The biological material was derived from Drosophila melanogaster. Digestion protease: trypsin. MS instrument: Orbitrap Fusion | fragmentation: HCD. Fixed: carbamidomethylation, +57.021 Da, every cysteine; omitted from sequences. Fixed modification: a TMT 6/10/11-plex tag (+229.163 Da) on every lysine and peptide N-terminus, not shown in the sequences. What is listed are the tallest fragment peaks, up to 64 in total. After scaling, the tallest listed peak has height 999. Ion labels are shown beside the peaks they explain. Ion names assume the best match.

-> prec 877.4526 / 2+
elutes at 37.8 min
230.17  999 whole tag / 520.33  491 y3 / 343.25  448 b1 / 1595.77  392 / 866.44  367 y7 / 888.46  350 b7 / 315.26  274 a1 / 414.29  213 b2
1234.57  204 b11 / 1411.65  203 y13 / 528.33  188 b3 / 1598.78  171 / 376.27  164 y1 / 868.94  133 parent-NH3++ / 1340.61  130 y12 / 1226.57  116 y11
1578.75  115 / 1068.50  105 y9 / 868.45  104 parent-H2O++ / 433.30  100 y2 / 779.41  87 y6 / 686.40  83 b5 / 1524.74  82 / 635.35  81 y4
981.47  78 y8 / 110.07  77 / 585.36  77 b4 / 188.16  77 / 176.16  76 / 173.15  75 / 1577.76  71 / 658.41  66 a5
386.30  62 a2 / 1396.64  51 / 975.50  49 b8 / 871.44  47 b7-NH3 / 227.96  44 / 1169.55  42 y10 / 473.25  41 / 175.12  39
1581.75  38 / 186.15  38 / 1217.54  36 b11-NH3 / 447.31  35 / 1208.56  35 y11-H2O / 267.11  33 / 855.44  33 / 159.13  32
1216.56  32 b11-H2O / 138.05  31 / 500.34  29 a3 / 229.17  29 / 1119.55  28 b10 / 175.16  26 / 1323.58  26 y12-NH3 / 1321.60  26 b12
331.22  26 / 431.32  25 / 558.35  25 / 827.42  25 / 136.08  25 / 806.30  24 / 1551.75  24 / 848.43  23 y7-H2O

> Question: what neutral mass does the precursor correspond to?
M = (m/z − 1.00728) × 2 = 1752.891 Da.

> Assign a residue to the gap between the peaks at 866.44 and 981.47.
The two peaks differ by 115.03; this matches aspartate (D), residue mass 115.03.

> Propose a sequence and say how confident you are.
LANGTSDSGSDSGK
Match confidence: confident

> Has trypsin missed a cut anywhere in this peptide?
No.

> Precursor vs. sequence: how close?
The computed m/z is 877.4521; the error is therefore +0.6 ppm.